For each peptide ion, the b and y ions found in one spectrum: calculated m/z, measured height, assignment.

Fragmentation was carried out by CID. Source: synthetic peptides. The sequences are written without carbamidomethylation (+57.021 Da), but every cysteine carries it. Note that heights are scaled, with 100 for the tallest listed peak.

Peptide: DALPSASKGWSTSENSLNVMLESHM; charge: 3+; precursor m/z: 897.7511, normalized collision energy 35
287.117 = 2% y2
300.155 = 7% b3
374.149 = 5% y3
374.162 = 5% y6++
397.208 = 1% b4
414.217 = 1% b9++
484.240 = 1% b5
503.192 = 9% y4
507.256 = 1% b10++
537.260 = 3% y9++
550.772 = 2% b11++
555.277 = 4% b6
601.296 = 5% b12++
616.276 = 21% y5
642.309 = 2% b7
702.318 = 5% y12++
709.333 = 10% b14++
747.316 = 30% y6
766.355 = 11% b15++
770.404 = 4% b8
796.358 = 5% y14++
809.871 = 11% b16++
827.426 = 5% b9
839.874 = 32% y15++
846.385 = 11% y7
866.413 = 22% b17++
923.434 = 10% b18++
960.428 = 21% y8
961.425 = 11% y17++
972.969 = 36% b19++
1013.505 = 13% b10
1025.472 = 5% y18++
1038.489 = 17% b20++
1068.988 = 10% y19++
1073.512 = 13% y9
1095.031 = 19% b21++
1100.537 = 4% b11
1104.507 = 2% y20++
1148.023 = 3% y21++
1159.552 = 9% b22++
1160.544 = 16% y10
1196.549 = 100% y22++
1201.585 = 4% b12
1203.068 = 18% b23++
1253.091 = 2% y23++
1274.587 = 9% y11
1288.610 = 1% y24++
1288.617 = 1% b13
1403.629 = 3% y12
1417.659 = 1% b14
1490.661 = 1% y13
1531.702 = 2% b15
1591.709 = 1% y14
1618.734 = 1% b16
1678.741 = 1% y15

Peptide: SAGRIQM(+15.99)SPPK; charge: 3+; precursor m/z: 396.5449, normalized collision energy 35
147.113 = 1% y1
159.076 = 6% b2
171.113 = 1% y3++
186.603 = 1% b4++
214.629 = 1% y4++
216.098 = 1% b3
243.145 = 1% b5++
244.166 = 1% y2
288.147 = 1% y5++
307.174 = 1% b6++
341.218 = 1% y3
352.176 = 1% y6++
372.199 = 1% b4
380.692 = 1% b7++
408.718 = 1% y7++
424.208 = 1% b8++
428.250 = 1% y4
472.735 = 1% b9++
485.283 = 1% b5
486.768 = 1% y8++
515.279 = 100% y9++
521.261 = 1% b10++
550.798 = 5% y10++
575.286 = 1% y5
613.342 = 1% b6
703.344 = 1% y6
760.377 = 1% b7
816.428 = 1% y7
847.409 = 1% b8

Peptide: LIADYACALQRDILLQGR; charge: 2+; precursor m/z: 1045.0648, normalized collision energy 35
360.199 = 2% y3
413.239 = 1% b4
473.283 = 3% y4
576.303 = 1% b5
586.367 = 4% y5
638.329 = 1% b11++
641.883 = 3% y11++
647.340 = 1% b6
695.843 = 4% b12++
699.451 = 27% y6
752.385 = 2% b13++
757.417 = 3% y13++
807.371 = 1% b7
814.478 = 7% y7
838.949 = 100% y14++
865.469 = 1% b15++
878.408 = 3% b8
896.462 = 3% y15++
929.498 = 2% b16++
970.579 = 3% y8
988.523 = 4% y17++
991.492 = 5% b9
1098.638 = 1% y9
1119.550 = 1% b10
1211.722 = 1% y10
1275.651 = 3% b11
1390.678 = 22% b12
1442.790 = 1% y12
1503.762 = 3% b13
1513.827 = 1% y13
1616.846 = 3% b14
1676.890 = 1% y14
1729.931 = 3% b15
1857.989 = 1% b16
1915.011 = 1% b17

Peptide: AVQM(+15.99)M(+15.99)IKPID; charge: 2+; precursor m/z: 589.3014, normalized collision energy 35
171.113 = 1% b2
247.129 = 2% y2
293.184 = 1% y5++
299.171 = 4% b3
344.182 = 80% y3
417.714 = 2% b7++
440.219 = 1% y7++
446.207 = 4% b4
466.241 = 18% b8++
472.277 = 48% y4
504.249 = 70% y8++
522.783 = 78% b9++
553.783 = 4% y9++
593.242 = 3% b5
706.326 = 86% b6
732.396 = 8% y6
834.421 = 100% b7
879.431 = 19% y7
931.474 = 1% b8
1007.490 = 8% y8
1044.558 = 1% b9
1106.558 = 1% y9

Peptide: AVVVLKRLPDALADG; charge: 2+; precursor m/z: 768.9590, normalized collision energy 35
262.103 = 1% y3
270.181 = 6% b3
369.250 = 9% b4
375.187 = 1% y4
440.311 = 2% b8++
446.225 = 2% y5
464.248 = 1% y9++
482.334 = 6% b5
488.837 = 1% b9++
528.296 = 1% y10++
546.350 = 6% b10++
561.251 = 1% y6
581.869 = 3% b11++
584.838 = 2% y11++
610.429 = 2% b6
634.372 = 8% y12++
638.411 = 6% b12++
658.304 = 12% y7
673.930 = 6% b13++
683.906 = 11% y13++
731.443 = 100% b14++
733.440 = 3% y14++
771.388 = 1% y8
879.614 = 21% b8
927.489 = 15% y9
976.667 = 1% b9
1055.584 = 13% y10
1091.693 = 12% b10
1162.731 = 2% b11
1168.668 = 8% y11
1267.737 = 3% y12
1275.815 = 1% b12
1346.852 = 1% b13
1366.805 = 1% y13
1465.874 = 1% y14

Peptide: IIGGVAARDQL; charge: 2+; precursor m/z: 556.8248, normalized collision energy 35
227.175 = 17% b2
260.160 = 1% y2
284.197 = 2% b3
337.185 = 1% y6++
341.218 = 3% b4
375.187 = 4% y3
386.719 = 1% y7++
415.230 = 1% y8++
427.248 = 1% b9++
440.287 = 29% b5
443.741 = 8% y9++
491.277 = 30% b10++
500.283 = 8% y10++
511.324 = 14% b6
531.289 = 13% y4
582.361 = 6% b7
602.326 = 28% y5
673.363 = 77% y6
738.462 = 10% b8
772.431 = 8% y7
829.453 = 7% y8
853.489 = 5% b9
886.474 = 100% y9
981.548 = 3% b10
999.558 = 2% y10

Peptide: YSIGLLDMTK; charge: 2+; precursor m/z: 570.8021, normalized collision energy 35
248.160 = 3% y2
251.103 = 20% b2
304.160 = 1% y5++
360.702 = 1% y6++
364.187 = 1% b3
379.201 = 7% y3
389.212 = 1% y7++
421.208 = 6% b4
445.754 = 31% y8++
489.270 = 2% y9++
494.228 = 25% y4
534.292 = 11% b5
607.312 = 49% y5
647.376 = 6% b6
720.396 = 19% y6
762.403 = 6% b7
777.417 = 100% y7
890.502 = 67% y8
893.444 = 2% b8
977.534 = 12% y9
994.491 = 2% b9

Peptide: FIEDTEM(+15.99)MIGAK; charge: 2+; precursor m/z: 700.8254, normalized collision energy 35
218.150 = 1% y2
261.160 = 20% b2
275.171 = 22% y3
388.255 = 9% y4
390.202 = 10% b3
398.191 = 1% y7++
448.714 = 3% y8++
505.229 = 9% b4
506.228 = 2% y9++
519.296 = 7% y5
570.749 = 22% y10++
606.277 = 10% b5
627.291 = 8% y11++
666.331 = 21% y6
735.320 = 8% b6
795.374 = 19% y7
882.355 = 3% b7
896.422 = 21% y8
1011.449 = 47% y9
1013.395 = 7% b8
1126.479 = 28% b9
1140.491 = 100% y10
1183.501 = 5% b10
1253.575 = 3% y11
1254.538 = 10% b11

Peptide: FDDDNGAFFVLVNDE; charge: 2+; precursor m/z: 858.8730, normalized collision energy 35
263.087 = 3% y2
263.103 = 3% b2
377.130 = 36% y3
378.130 = 8% b3
476.199 = 21% y4
493.157 = 1% b4
589.283 = 99% y5
607.199 = 6% b5
664.221 = 4% b6
688.351 = 50% y6
735.258 = 33% b7
835.420 = 91% y7
882.326 = 36% b8
982.488 = 53% y8
1029.395 = 27% b9
1053.525 = 7% y9
1110.547 = 22% y10
1128.463 = 100% b10
1224.589 = 10% y11
1241.547 = 31% b11
1339.616 = 2% y12
1340.616 = 37% b12
1454.643 = 6% y13
1454.659 = 6% b13
1569.670 = 1% y14
1569.686 = 1% b14